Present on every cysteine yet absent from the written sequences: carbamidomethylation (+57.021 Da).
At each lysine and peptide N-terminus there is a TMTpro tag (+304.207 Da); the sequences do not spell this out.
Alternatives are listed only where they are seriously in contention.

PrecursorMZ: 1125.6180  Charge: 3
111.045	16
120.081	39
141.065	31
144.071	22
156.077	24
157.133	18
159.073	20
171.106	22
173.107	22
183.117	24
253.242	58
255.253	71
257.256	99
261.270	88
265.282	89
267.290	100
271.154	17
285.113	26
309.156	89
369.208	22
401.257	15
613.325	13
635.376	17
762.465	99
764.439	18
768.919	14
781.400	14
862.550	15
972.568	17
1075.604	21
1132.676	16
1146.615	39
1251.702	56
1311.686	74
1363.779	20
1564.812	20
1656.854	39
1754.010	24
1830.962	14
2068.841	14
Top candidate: PFTNLESAFYSIVGLNSLGAQVPDVK
Match probability: 0.60
Peak identities: y4 (762.47); b4 (764.44); b9 (1311.69); b14 (1830.96); y6-NH3 (972.57); b8-H2O (1146.62); b12-H2O (1656.85); imm. F (120.08)

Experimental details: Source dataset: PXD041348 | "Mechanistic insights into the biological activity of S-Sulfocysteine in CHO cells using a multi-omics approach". The material is from Cricetulus griseus. Recorded for this sample: run type: fraction series; strain: CHO-K1 GS; material: cells; extract: tryptic peptides, high pH reversed-phase fraction; fraction: fraction 4. Digestion protease: trypsin. Instrument for these spectra: timsTOF Pro.